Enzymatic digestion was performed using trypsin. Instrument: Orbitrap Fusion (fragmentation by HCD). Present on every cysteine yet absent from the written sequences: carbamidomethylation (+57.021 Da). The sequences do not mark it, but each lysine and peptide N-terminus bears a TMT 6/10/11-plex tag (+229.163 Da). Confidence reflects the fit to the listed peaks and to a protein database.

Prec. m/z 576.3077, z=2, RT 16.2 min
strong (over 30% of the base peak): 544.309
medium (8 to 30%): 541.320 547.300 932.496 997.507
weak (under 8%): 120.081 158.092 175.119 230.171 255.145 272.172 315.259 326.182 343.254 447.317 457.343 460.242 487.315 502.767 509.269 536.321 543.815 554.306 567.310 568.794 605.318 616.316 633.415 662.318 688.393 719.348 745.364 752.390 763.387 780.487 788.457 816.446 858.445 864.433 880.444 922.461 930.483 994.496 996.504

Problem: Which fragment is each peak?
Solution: 175.119 is y1; 272.172 is y2; 547.300 is y4; 343.254 is b1; 605.318 is b3; 752.390 is b4; 880.444 is b5; 158.092 is y1-NH3; 255.145 is y2-NH3; 745.364 is y6-CH4SO; 541.320 is b3-CH4SO; 816.446 is b5-CH4SO; 315.259 is a1; 544.309 is parent-CH4SO(2+); 120.081 is imm(F); 230.171 is whole tag

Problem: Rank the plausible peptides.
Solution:
#1 LM(ox)DFQPR | 0.99

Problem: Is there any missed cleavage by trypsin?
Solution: There are none.